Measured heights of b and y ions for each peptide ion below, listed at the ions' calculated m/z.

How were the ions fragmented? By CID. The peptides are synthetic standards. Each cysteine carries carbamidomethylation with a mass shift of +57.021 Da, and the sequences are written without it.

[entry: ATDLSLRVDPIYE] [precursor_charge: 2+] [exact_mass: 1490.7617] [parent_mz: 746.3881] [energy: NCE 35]
288.1190/10 b3
311.1237/310 y2
401.2031/10 b4
424.2078/20 y3
486.2614/10 b9(2+)
488.2351/10 b5
521.2606/440 y4
534.7878/30 b10(2+)
591.3299/70 b11(2+)
601.3192/20 b6
602.8323/10 y10(2+)
636.2875/100 y5
660.3457/10 y11(2+)
672.8615/1000 b12(2+)
710.8696/10 y12(2+)
735.3560/20 y6
757.4203/80 b7
856.4887/170 b8
891.4570/60 y7
971.5156/650 b9
1004.5411/40 y8
1068.5684/40 b10
1091.5731/60 y9
1181.6525/640 b11
1344.7158/30 b12

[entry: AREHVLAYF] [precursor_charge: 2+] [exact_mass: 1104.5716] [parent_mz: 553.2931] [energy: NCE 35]
166.0863/10 y1
297.1613/20 b5(2+)
329.1496/230 y2
353.7034/100 b6(2+)
375.2027/20 y6(2+)
389.2219/600 b7(2+)
400.1867/30 y3
470.7536/1000 b8(2+)
494.2470/50 b4
513.2708/40 y4
593.3154/140 b5
706.3995/200 b6
777.4366/410 b7
940.4999/50 b8

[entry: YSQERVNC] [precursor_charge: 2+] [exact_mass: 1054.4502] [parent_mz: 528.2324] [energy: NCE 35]
179.0485/554 y1
251.1026/308 b2
293.0914/861 y2
379.1612/123 b3
392.1598/508 y3
403.1847/846 y6(2+)
439.2118/123 b7(2+)
446.7007/308 y7(2+)
508.2038/169 b4
548.2609/246 y4
664.3049/385 b5
677.3035/708 y5
763.3734/923 b6
805.3621/615 y6
877.4163/1000 b7
892.3942/138 y7

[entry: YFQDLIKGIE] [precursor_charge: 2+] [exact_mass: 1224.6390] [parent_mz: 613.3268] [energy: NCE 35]
261.1445/37 y2
311.1390/352 b2
318.1660/74 y3
439.1976/185 b3
446.2609/667 y4
454.7475/37 b7(2+)
458.2609/241 y8(2+)
483.2582/148 b8(2+)
531.7951/185 y9(2+)
539.8002/315 b9(2+)
554.2245/185 b4
559.3450/556 y5
667.3086/241 b5
672.4291/167 y6
780.3926/481 b6
787.4560/593 y7
908.4876/93 b7
915.5146/722 y8
965.5091/352 b8
1062.5830/56 y9
1078.5931/1000 b9

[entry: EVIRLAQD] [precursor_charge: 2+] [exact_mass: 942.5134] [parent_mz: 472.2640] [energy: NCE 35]
229.1183/20 b2
262.1034/190 y2
301.6665/20 y5(2+)
306.1974/20 b5(2+)
333.1405/220 y3
342.2024/570 b3
358.2085/10 y6(2+)
405.7452/1000 b7(2+)
407.7427/30 y7(2+)
446.2245/150 y4
498.3035/240 b4
611.3875/540 b5
682.4246/410 b6
810.4832/130 b7

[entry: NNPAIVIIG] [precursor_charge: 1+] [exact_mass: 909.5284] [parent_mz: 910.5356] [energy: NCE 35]
510.2671/70 b5
609.3355/190 b6
682.4498/30 y7
722.4196/430 b7
835.5036/1000 b8